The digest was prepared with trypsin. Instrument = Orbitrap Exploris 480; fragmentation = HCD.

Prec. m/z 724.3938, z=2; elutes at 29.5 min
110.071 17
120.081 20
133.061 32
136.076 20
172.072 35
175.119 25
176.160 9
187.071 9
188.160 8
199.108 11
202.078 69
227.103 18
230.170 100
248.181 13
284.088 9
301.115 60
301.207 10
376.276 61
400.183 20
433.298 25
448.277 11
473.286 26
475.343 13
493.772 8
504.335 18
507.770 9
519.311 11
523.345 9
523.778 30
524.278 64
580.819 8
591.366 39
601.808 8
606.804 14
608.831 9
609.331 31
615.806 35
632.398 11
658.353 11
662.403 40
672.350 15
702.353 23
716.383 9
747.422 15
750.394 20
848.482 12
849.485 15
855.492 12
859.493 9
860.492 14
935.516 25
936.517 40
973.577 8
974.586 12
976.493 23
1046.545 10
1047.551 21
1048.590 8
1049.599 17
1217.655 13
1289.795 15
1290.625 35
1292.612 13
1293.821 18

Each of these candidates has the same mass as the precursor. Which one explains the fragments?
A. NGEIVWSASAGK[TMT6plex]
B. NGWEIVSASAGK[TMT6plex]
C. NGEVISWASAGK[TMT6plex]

Candidate C: NGEVISWASAGK[TMT6plex]. Per candidate, the matched b and y ions number 8 for A, 6 for B and 11 for C.

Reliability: firm, 99%
Fragment assignments: 172.072 b2+; 230.170 tag ion; 284.088 b3-NH3+; 301.115 b3+; 376.276 y1+; 400.183 b4+; 433.298 y2+; 504.335 y3+; 591.366 y4+; 662.403 y5+; 848.482 y6+; 935.516 y7+; 1048.590 y8+